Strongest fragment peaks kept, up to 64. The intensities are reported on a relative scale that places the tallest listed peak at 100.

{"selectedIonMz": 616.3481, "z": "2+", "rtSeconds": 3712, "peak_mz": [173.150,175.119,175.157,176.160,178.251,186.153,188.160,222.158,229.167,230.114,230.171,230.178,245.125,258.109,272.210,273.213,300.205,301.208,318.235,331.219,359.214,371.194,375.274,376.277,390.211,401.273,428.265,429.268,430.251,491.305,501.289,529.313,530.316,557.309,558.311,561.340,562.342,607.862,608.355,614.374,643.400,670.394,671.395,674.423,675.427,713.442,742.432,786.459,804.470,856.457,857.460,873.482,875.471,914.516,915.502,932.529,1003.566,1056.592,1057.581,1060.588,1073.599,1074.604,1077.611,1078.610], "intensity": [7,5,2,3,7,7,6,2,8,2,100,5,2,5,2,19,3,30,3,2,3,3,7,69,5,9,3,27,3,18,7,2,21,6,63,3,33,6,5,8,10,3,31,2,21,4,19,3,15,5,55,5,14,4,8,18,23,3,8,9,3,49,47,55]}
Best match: (+229.16)-EAAIVEGASR, 90%
Modified residues: a TMT 6/10/11-plex tag on the N-terminus
Monoisotopic mass: 1230.6771 Da
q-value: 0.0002
Species: Desulfitobacterium hafniense
Stretches of unproven order: G7-S9
Fragment matches: 230.17 -> tag ion | 1057.58 -> b9 | 614.37 -> b4 | 501.29 -> b3 | 175.12 -> y1 | 390.21 -> y4 | 873.48 -> y9 | 856.46 -> y9-NH3 | 713.44 -> b5 | 430.25 -> b2 | 359.21 -> b1 | 245.13 -> y2-NH3 | 331.22 -> a1

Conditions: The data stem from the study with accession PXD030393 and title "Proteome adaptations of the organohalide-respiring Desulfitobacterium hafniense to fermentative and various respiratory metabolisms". Sample organism: Desulfitobacterium hafniense DCB-2. Sample details: strain: DCB-2; material: cells; extract: OFF-Gel peptide fraction; fraction: 02. Enzyme: trypsin. Fragmentation by HCD; spectra measured on Orbitrap Fusion Lumos.